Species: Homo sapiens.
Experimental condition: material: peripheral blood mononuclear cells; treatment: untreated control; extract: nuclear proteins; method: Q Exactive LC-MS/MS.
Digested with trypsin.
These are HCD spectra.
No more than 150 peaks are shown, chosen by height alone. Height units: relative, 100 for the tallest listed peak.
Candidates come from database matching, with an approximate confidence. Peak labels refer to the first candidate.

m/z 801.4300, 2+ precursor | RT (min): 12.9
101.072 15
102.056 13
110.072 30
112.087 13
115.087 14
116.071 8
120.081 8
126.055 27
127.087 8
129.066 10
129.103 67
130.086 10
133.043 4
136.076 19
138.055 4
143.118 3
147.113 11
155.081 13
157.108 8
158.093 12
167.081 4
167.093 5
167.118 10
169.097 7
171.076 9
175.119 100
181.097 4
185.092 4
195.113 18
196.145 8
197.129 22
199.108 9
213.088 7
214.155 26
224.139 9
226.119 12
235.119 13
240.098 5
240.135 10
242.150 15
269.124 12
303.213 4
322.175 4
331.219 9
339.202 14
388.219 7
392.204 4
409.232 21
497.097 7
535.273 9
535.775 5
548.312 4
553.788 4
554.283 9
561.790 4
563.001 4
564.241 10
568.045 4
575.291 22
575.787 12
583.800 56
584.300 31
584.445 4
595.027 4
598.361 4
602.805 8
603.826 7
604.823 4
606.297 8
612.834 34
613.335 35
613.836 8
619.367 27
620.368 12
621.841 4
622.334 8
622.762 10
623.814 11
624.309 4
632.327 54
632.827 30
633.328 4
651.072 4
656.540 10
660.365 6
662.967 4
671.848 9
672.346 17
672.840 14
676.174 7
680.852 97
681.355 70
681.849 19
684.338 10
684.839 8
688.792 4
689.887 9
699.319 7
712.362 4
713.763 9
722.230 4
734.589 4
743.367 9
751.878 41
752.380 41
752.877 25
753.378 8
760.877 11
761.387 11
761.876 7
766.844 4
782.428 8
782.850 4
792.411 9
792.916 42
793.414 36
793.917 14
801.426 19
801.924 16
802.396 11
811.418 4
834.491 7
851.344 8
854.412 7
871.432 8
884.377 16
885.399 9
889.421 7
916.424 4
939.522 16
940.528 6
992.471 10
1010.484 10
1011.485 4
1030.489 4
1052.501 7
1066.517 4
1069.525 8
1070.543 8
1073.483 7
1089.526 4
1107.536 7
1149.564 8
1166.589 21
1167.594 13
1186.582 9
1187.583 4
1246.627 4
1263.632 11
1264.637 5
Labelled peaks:
y1+ +R	175.119
y2+ +R	331.219
y7+	871.432
y9+ +PT	1069.525
y9++	535.273
y10+ +P	1166.589
y10++	583.800
y11+ +P	1263.632
y11++	632.327
y12++ +P	680.852
b2+ +QL	242.150
b3+ +P	339.202
y1-H2O+	157.108
y1-NH3+	158.093
y7-NH3+	854.412
y9-NH3+	1052.501
y10-NH3+	1149.564
y10-NH3++	575.291
y11-NH3+	1246.627
y11-NH3++	623.814
y12-H2O++	671.848
y12-NH3++	672.346
b2-H2O+	224.139
b3-NH3+	322.175
b6-NH3+	613.335
a1+	101.072
a2+	214.155
p-H2O++	792.411
p-NH3++	792.916
p++	801.426
internal PP-CO	167.118
internal PA	169.097
internal PT-H2O	181.097
internal PP	195.113
internal PT	199.108
imm. E	102.056
imm. R-NH3	112.087
y9++ isotope	535.775
y10++ isotope	584.300
y11++ isotope	632.827
y11++ 2nd isotope	633.328
y12++ isotope	681.355
p-NH3++ isotope	793.414
p-NH3++ 2nd isotope	793.917
p++ isotope	801.924
y10+ isotope	1167.594
y11+ isotope	1264.637
Suggested sequence: QLPPPPTPANEERR
Confidence: good
Not ruled out: n/a
Modifications: none; Molecular formula: C69H112N22O22; Monoisotopic mass: 1600.8322 Da; Precursor error: +8.3 ppm; Intensity explained: 48%; Bond coverage: 7 of 13; Measured neutral mass: 1600.845 Da